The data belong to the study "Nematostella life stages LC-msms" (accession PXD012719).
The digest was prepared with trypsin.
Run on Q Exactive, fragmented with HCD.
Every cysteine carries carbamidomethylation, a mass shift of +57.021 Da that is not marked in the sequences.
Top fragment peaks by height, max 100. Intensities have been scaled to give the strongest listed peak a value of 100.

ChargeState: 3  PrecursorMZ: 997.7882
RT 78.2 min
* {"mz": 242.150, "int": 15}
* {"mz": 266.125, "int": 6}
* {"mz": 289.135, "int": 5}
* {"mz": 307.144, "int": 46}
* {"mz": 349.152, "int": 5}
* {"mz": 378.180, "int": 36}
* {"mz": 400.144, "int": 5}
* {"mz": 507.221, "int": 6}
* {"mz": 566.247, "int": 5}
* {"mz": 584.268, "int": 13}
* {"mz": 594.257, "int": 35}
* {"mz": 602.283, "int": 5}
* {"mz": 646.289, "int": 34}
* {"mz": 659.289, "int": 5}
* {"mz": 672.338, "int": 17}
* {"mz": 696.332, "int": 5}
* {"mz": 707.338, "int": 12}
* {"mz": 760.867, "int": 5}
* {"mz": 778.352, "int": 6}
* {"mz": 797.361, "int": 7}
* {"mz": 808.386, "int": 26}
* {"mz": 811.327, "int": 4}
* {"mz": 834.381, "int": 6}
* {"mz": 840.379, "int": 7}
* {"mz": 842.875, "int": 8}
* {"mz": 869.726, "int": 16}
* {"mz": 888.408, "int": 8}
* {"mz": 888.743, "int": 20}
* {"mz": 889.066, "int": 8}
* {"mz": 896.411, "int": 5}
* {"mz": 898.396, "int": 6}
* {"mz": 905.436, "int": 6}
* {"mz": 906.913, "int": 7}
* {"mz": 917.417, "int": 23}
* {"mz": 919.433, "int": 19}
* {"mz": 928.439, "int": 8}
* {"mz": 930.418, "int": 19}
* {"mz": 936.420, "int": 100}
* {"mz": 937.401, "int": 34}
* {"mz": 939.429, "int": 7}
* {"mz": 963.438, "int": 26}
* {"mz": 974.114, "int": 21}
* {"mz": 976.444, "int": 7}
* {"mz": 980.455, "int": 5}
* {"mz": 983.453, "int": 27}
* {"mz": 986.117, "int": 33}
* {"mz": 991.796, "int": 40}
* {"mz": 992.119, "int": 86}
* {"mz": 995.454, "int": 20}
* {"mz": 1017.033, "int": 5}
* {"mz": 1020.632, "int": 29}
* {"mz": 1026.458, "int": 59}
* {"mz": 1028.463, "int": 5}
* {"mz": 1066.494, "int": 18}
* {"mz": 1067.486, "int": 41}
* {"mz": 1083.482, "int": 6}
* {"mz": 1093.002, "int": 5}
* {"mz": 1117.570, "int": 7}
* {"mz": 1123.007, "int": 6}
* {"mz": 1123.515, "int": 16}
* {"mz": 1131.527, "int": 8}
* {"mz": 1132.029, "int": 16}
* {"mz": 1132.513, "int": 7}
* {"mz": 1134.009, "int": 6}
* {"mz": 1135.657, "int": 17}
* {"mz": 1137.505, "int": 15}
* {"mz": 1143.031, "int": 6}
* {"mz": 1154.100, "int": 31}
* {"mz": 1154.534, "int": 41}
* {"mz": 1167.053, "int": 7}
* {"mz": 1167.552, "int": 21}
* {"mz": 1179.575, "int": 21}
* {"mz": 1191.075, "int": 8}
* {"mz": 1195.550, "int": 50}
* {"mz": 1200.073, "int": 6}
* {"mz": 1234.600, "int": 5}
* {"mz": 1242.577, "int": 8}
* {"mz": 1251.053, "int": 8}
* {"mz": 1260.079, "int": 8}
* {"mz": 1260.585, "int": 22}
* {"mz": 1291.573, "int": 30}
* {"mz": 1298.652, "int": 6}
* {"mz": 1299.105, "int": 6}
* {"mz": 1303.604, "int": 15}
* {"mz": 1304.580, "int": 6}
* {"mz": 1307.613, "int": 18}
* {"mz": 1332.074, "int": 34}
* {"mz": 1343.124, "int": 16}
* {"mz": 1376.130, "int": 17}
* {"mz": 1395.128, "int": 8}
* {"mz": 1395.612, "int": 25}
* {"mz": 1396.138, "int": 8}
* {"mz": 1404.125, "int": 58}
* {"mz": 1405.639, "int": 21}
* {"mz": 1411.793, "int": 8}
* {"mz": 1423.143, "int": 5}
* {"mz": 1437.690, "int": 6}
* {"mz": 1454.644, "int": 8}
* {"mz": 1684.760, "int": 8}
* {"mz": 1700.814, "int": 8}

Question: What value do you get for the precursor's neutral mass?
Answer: 2990.343 Da, found by subtracting 1.00728 from the m/z and multiplying the difference by 3.

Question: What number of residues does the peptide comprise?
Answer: 28 residues long.

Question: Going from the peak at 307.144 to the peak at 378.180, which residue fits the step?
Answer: A residue mass of 71.037, that of alanine (A), matches the observed gap of 71.036.

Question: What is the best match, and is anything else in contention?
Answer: AIGSGSEGAQHALQETYHQSMTLSEACK
Probability: 99%

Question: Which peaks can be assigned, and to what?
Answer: 242.15 b3; 266.13 internal QH; 289.14 y2-H2O; 307.14 y2; 378.18 y3; 507.22 y4; 584.27 b7-H2O; 594.26 y5; 602.28 b7; 646.29 y11^2; 659.29 b8; 707.34 y6; 760.87 b16-NH3^2; 778.35 y13^2; 808.39 y7; 840.38 b10-H2O; 842.88 y14^2; 898.40 y15-NH3^2; 906.91 y15^2; 917.42 y25^3; 919.43 b18^2; 936.42 y26^3; 939.43 y8; 963.44 y16^2; 974.11 y27^3; 983.45 b19^2; 991.80 p-H2O^3; 992.12 p-NH3^3; 995.45 b11; 1026.46 y9; 1066.49 b12; 1067.49 y18^2; 1083.48 b21-H2O^2; 1123.01 y19-NH3^2; 1123.52 y19-NH3^2 13C; 1131.53 y19^2; 1132.03 y19^2 13C; 1134.01 b22-H2O^2; 1137.51 y10-NH3; 1143.03 b22^2; 1154.53 y10; 1167.05 y20^2; 1179.58 b13; 1195.55 y21^2; 1251.05 y22-H2O^2; 1260.08 y22^2; 1260.59 y22^2 13C; 1291.57 y11; 1299.11 b25-NH3^2; 1303.60 y23^2; 1307.61 b14; 1332.07 y24^2; 1343.12 b26^2; 1395.13 y26-H2O^2; 1395.61 y26-NH3^2; 1404.13 y26^2; 1423.14 b27^2; 1454.64 y12; 1684.76 y14; 1700.81 b17